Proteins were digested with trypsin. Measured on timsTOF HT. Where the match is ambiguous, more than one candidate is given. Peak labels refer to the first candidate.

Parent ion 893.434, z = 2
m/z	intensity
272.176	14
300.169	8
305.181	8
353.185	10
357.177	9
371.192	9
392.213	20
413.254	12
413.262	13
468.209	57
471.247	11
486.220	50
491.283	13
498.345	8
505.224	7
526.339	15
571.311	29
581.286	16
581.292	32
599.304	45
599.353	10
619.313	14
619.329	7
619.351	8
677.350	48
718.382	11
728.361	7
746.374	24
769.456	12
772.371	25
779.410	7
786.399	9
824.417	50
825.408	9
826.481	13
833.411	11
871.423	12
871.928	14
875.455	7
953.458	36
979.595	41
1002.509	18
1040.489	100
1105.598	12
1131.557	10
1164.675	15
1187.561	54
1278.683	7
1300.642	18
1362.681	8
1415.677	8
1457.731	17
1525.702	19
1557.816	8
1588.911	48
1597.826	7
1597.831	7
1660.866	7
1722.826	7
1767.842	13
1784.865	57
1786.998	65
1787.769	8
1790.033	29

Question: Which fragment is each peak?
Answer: 305.181 y3 | 392.213 y4 | 491.283 y5 | 677.350 y7 | 824.417 y8 | 953.458 y9 | 1040.489 y10 | 1187.561 y11 | 1300.642 y12 | 1415.677 y13 | 772.371 y14(2+) | 371.192 b3 | 486.220 b4 | 599.304 b5 | 746.374 b6 | 833.411 b7 | 1525.702 y14-18 | 353.185 b3-18 | 468.209 b4-18 | 581.292 b5-18 | 728.361 b6-18 | 571.311 a5 | 718.382 a6 | 357.177 internal LQD

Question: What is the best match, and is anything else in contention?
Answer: ELQDLFSEFGEVSSAK (high)